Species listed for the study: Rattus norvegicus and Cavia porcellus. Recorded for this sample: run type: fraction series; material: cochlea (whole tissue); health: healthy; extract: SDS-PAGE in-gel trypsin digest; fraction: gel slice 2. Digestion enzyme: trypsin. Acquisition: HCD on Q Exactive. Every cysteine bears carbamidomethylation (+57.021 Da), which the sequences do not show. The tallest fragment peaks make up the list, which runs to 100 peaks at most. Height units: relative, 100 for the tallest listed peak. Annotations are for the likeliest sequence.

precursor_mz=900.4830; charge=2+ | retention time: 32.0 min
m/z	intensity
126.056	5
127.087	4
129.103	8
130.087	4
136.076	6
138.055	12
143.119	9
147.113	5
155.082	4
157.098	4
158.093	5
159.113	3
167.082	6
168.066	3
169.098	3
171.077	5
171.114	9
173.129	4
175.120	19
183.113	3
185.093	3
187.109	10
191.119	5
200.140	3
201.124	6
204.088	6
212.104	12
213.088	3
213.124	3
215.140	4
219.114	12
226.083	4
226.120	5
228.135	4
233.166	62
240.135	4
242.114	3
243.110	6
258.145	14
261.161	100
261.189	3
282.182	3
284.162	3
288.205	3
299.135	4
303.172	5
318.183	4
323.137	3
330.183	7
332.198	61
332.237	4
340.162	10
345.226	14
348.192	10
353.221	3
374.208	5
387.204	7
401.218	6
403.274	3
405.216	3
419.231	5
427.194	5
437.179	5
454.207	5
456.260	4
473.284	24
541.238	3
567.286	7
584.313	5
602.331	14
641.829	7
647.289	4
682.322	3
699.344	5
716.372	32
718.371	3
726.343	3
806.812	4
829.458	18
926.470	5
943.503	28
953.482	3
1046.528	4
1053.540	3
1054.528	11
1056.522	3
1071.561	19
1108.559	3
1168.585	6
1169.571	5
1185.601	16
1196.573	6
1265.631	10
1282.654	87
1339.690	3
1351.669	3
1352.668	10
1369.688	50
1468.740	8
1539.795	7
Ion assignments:
175.120 → y1
288.205 → y2
345.226 → y3
473.284 → y4
602.331 → y5
716.372 → y6
829.458 → y7
943.503 → y8
1071.561 → y9
1185.601 → y10
1282.654 → y11
641.829 → y11^2
1369.688 → y12
1539.795 → y14
261.161 → b2
332.198 → b3
158.093 → y1-NH3
456.260 → y4-NH3
584.313 → y5-H2O
699.344 → y6-NH3
926.470 → y8-NH3
1053.540 → y9-H2O
1054.528 → y9-NH3
1168.585 → y10-NH3
1265.631 → y11-NH3
1351.669 → y12-H2O
1352.668 → y12-NH3
953.482 → b9-H2O
233.166 → a2
143.119 → int AV-CO
157.098 → int SP-CO
159.113 → int VS-CO
167.082 → int SP-H2O
169.098 → int VS-H2O
171.114 → int AV
185.093 → int SP
187.109 → int VS
191.119 → int FA-CO
200.140 → int NL-CO
212.104 → int PN
219.114 → int FA
228.135 → int NL
240.135 → int AVS-H2O
243.110 → int NQ
258.145 → int AVS
284.162 → int VSP
299.135 → int SPN
318.183 → int FAV
340.162 → int PNQ
405.216 → int FAVS
427.194 → int SPNQ
454.207 → int PNQN
Rank 1: LFAVSPNQNLNEQGLR (99%)
Modifications: none | Elemental formula: C78H126N24O25 | Monoisotopic mass: 1798.9326 Da | Matched intensity: 78% | Bonds covered: 14 of 15 | Protein: Collagen alpha-2(VI) chain (COL6A2, A0A286XUN7) | Location: 188-203 | Species: Cavia porcellus | Measured neutral mass: 1798.951 Da | Order not shown by the fragments: L1-F2